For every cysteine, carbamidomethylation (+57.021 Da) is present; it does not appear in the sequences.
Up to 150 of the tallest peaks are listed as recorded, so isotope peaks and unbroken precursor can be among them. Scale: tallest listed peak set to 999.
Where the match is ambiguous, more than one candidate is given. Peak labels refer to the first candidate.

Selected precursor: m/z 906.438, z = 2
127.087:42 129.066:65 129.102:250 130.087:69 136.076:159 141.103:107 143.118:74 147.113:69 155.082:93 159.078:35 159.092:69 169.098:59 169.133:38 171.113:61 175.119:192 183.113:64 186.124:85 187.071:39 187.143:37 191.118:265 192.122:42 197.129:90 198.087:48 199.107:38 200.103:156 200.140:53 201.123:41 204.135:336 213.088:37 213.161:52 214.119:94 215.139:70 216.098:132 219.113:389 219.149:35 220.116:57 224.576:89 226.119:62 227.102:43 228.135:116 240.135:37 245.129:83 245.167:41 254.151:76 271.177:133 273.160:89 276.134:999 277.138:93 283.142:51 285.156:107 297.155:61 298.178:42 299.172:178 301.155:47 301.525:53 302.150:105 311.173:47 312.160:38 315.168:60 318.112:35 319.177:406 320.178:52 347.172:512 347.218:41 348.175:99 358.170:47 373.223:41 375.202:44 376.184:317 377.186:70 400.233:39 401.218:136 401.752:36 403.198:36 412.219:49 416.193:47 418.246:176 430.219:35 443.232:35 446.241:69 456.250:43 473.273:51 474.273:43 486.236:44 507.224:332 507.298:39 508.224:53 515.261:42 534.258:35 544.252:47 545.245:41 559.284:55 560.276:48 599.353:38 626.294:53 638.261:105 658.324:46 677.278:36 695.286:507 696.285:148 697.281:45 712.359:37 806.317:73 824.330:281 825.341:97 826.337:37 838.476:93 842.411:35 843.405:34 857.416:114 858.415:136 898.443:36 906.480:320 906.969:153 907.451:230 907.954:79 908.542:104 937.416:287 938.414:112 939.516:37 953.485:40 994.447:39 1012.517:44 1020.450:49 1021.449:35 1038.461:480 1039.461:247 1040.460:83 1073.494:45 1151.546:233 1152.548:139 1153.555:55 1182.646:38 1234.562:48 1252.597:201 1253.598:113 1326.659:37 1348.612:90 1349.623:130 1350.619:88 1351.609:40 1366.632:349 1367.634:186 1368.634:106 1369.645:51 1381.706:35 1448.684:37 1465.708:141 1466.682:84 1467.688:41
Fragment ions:
y1 +K: 147.11
y2 +G: 204.14
y4 +GD: 376.18
y5 +M: 507.22
y6 +M: 638.26
y7 +G: 695.29
y8 +E: 824.33
y9 +L: 937.42
y10 +T: 1038.46
y11 +L: 1151.55
y12 +T: 1252.60
y13 +N: 1366.63
y14 +V: 1465.71
b2 +FA: 219.11
b3 +G: 276.13
b4 +A: 347.17
b5 +V: 446.24
y1-H2O: 129.10
y1-NH3: 130.09
y2-H2O: 186.12
y3-H2O: 301.16
y4-H2O: 358.17
y7-H2O: 677.28
y8-H2O: 806.32
y10-H2O: 1020.45
y14-NH3: 1448.68
a2: 191.12
a4: 319.18
a5: 418.25
int. AG: 129.07
int. AV-CO: 143.12
int. EG-CO: 159.08
int. AV: 171.11
int. EG: 187.07
int. TL-CO: 187.14
int. TL-H2O: 197.13
int. NT-H2O: 198.09
int. AGA: 200.10
int. VN: 214.12
int. TL: 215.14
int. NT: 216.10
int. GAV: 228.14
int. AVN: 285.16
int. VNT-H2O: 297.16
int. AGAV: 299.17
int. VNT: 315.17
int. EGM: 318.11
a2 M+1: 192.12
b2 M+1: 220.12
b3 M+1: 277.14
a4 M+1: 320.18
b4 M+1: 348.18
y4 M+1: 377.19
y5 M+1: 508.22
y7 M+1: 696.29
y7 M+2: 697.28
y9 M+1: 938.41
y10-H2O M+1: 1021.45
y10 M+1: 1039.46
y10 M+2: 1040.46
y11 M+1: 1152.55
y11 M+2: 1153.56
y12 M+1: 1253.60
y13 M+1: 1367.63
y13 M+2: 1368.63
y13 M+3: 1369.65
Best hit: FAGAVNTLTLEGMMGDGK
Confidence: confident
Runners-up: -
Formula: C77H126N20O26S2; Monoisotopic mass: 1810.8594 Da; Intensity explained: 65%; Backbone bonds with an ion: 15 of 17; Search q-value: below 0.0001; Residues whose order the peaks leave open: F1-A2, G15-D16

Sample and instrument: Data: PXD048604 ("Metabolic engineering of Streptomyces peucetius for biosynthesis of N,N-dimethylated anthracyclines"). Species: Streptomyces peucetius subsp. caesius. The digest was prepared with trypsin. MS/MS on Q Exactive HF, fragmentation by HCD.